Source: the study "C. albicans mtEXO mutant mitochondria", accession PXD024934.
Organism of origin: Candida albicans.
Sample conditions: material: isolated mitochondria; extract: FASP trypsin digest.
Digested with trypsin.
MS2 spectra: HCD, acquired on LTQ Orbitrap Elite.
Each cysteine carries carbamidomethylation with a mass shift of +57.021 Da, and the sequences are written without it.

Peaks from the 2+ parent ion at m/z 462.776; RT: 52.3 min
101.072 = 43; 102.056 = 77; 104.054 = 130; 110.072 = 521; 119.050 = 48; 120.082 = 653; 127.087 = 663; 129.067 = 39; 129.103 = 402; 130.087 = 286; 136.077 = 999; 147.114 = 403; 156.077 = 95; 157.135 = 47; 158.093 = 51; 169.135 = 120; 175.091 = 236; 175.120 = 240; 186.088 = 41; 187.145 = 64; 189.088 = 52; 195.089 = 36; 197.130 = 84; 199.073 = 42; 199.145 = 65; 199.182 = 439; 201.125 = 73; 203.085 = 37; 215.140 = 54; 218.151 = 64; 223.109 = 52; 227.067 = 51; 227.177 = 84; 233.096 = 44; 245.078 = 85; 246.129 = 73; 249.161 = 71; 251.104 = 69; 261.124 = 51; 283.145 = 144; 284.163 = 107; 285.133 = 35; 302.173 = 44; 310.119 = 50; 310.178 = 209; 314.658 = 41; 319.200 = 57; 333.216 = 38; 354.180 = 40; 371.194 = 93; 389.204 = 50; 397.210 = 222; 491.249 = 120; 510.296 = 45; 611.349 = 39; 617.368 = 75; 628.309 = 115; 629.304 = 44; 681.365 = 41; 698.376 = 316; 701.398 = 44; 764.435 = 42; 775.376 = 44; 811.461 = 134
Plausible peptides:
* ILSTISYK, probability 0.99
Elemental formula: C43H73N9O13
Theoretical neutral mass: 923.5328 Da
Matched intensity: 43%
Backbone bonds with an ion: 7 of 7
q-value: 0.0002
Taxon: Candida albicans
Precursor neutral mass: 923.537 Da
What each peak is: y1 +K at 147.114; y2 +Y at 310.178; y3 +S at 397.210; y4 +I at 510.296; y5 +T at 611.349; y6 +S at 698.376; y7 +L at 811.461; b2 +IL at 227.177; y1-H2O at 129.103; y1-NH3 at 130.087; a2 at 199.182; int. LST-H2O at 284.163; int. LST at 302.173; int. STIS at 389.204; Imm-Y at 136.077
Likely also present: AMEDYFHGDTAK (3+), giving b2 at 203.085; y2 at 218.151; y3 at 319.200; y5 at 491.249; y6 at 628.309; y7 at 775.376